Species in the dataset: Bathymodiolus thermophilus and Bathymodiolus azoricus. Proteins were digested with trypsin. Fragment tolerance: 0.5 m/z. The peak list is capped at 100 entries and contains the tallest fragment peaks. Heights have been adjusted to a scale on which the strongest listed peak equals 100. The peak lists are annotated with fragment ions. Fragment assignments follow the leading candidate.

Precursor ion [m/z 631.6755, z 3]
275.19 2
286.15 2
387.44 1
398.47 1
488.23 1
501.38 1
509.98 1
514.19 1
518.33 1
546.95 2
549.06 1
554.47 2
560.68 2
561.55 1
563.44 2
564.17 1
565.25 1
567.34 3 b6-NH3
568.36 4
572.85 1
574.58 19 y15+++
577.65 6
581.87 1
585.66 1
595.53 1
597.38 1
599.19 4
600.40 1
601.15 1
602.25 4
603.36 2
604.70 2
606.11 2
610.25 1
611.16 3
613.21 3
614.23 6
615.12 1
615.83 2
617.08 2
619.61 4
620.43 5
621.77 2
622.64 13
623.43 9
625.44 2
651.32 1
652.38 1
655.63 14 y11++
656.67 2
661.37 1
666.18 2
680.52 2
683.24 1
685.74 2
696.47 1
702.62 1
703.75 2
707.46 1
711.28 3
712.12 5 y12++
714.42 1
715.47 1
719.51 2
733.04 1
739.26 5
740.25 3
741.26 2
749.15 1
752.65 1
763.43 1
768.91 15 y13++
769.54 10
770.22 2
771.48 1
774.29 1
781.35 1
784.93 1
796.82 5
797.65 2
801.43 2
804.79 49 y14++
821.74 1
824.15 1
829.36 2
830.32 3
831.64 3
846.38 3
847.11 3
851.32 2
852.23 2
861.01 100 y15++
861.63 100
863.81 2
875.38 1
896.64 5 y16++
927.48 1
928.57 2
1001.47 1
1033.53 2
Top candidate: TALANIIAYEQPFADKK
ID confidence: very strong
PTMs: none
Chemical formula: C87H137N21O26
Theoretical neutral mass: 1892.0044 Da
Error: +0.2 ppm
Matched intensity: 41%
Bonds covered: 6 of 16
Neutral mass: 1892.005 Da
Order not shown by the fragments: I7-K17